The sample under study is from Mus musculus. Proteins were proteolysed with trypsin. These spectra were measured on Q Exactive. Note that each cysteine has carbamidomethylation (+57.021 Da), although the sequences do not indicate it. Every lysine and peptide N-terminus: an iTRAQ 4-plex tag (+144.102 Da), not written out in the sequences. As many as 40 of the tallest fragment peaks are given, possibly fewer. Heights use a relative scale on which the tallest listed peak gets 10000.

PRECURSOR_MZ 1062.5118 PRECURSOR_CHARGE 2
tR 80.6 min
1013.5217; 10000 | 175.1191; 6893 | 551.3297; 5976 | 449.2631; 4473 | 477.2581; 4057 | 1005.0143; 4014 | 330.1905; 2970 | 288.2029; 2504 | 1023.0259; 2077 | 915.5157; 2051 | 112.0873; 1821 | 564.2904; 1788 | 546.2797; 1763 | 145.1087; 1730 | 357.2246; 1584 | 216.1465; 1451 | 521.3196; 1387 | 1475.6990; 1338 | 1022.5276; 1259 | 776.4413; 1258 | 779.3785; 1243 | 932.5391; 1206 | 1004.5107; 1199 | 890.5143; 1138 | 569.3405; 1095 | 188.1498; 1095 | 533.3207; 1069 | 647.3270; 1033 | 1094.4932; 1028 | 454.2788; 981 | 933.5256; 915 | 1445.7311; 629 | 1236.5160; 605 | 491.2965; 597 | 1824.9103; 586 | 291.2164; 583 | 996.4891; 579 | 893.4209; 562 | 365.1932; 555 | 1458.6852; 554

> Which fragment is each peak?
175.1191 -> y1 +R | 288.2029 -> y2 +L | 216.1465 -> b1 +A | 330.1905 -> b2 +N | 477.2581 -> b3 +F | 564.2904 -> b4 +S | 779.3785 -> b6 +TN | 893.4209 -> b7 +N | 1094.4932 -> b9 +SN | 1475.6990 -> b13 | 357.2246 -> y3-H3PO4 | 454.2788 -> y4-H3PO4 | 551.3297 -> y5-H3PO4 | 932.5391 -> y9-H3PO4 | 546.2797 -> b4-H2O | 647.3270 -> b5-H2O | 1458.6852 -> b13-NH3 | 188.1498 -> a1 | 449.2631 -> a3 | 1013.5217 -> precursor-H3PO4 2+ | 112.0873 -> immonium R-NH3 | 145.1087 -> whole tag

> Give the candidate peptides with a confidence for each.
{"ANFSTNNSNPGARPPS(ph)LR": "99%"}